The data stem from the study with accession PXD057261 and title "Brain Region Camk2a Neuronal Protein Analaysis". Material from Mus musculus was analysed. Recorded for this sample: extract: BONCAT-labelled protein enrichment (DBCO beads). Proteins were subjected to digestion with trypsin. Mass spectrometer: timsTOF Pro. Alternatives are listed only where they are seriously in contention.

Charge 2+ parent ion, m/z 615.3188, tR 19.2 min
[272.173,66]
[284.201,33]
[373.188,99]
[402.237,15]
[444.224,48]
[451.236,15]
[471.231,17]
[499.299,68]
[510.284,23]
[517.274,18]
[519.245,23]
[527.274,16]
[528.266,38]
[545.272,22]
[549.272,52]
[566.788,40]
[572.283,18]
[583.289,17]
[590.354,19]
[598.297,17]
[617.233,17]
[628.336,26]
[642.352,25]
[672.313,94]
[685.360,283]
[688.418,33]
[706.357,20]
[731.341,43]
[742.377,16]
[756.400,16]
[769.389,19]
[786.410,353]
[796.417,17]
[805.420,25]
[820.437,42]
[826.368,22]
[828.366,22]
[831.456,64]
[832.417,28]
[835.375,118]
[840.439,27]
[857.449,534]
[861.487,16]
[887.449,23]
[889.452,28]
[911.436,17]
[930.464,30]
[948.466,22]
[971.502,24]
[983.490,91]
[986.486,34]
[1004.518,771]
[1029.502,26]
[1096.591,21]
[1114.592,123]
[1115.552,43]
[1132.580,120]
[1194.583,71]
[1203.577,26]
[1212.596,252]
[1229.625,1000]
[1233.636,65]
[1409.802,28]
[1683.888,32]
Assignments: 272.173 y2, 373.188 b3, 444.224 b4, 499.299 y4, 517.274 a5, 545.272 b5, 566.788 y10(2+), 628.336 y5, 685.360 y6, 731.341 b7, 769.389 y7-NH3, 786.410 y7, 857.449 y8, 1004.518 y9, 1115.552 y10-NH3, 1132.580 y10, 1229.625 p
Interpretation: PQFATGENLPR (confident)
Chemical formula: C54H84N16O17; Calculated mass: 1228.6200 Da; Cleavages seen: 8 of 10; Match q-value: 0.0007; Source protein: Apoptosis inhibitor 5 (Api5, O35841); Location: 87-97; Protein's organism: Mus musculus; Termini: one end was not made by the enzyme; Order not fixed by the main ion series: N8-L9, P10-R11